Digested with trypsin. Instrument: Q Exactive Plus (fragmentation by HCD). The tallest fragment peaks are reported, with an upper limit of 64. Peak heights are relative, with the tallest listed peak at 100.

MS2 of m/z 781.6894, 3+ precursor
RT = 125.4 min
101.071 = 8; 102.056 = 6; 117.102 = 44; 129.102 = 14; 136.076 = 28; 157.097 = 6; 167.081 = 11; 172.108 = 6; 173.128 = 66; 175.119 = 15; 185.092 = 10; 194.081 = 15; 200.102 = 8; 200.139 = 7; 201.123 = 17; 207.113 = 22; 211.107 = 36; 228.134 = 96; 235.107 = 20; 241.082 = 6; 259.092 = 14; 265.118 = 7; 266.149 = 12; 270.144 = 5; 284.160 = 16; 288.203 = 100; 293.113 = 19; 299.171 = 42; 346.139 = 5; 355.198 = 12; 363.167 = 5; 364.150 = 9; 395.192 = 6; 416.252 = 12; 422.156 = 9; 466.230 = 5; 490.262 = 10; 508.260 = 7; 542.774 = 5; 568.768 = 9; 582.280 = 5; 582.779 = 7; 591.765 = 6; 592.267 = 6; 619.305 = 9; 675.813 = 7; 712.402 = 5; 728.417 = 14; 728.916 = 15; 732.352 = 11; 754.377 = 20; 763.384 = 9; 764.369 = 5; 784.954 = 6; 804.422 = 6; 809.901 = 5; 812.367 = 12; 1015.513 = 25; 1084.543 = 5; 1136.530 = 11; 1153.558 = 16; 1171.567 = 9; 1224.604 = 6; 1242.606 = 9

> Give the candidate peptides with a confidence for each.
VQAYEEPSVASS(+79.97)PNGKESDLR
Conf.: almost certain

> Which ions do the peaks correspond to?
101.07 is imm Q | 102.06 is imm E | 136.08 is imm Y | 157.10 is PS-CO internal | 167.08 is PS-H2O internal | 172.11 is QA-CO internal | 175.12 is y(1) | 185.09 is PS internal | 200.10 is QA internal | 200.14 is a(2) | 207.11 is AY-CO internal | 211.11 is b(2)-NH3 | 228.13 is b(2) | 235.11 is AY internal | 241.08 is EE-H2O internal | 259.09 is EE internal | 265.12 is YE-CO internal | 266.15 is PSV-H2O internal | 284.16 is PSV internal | 288.20 is y(2) | 293.11 is YE internal | 299.17 is b(3) | 346.14 is AYE-H2O internal | 355.20 is PSVA internal | 363.17 is QAY internal | 364.15 is AYE internal | 422.16 is YEE internal | 490.26 is y(4) | 508.26 is y(9)++ | 542.77 is y(10)-H3PO4++ | 591.77 is y(10)++ | 592.27 is y(10)++ iso1 | 619.31 is y(5) | 763.38 is y(15)-H3PO4++ | 804.42 is y(7) | 812.37 is y(15)++ | 1015.51 is y(9) | 1084.54 is y(10)-H3PO4 | 1171.57 is y(11)-H3PO4 | 1242.61 is y(12)-H3PO4

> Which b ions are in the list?
b2 and b3.

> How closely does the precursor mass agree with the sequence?
The deviation from the calculated m/z of 781.6882 is +1.5 ppm.

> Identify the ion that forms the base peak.
The signal at m/z 288.203 corresponds to y(2), namely the last 2 residues (LR), charge 1+.

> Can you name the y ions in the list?
y1, y2, y4, y5, y7, y9, y10 and y15.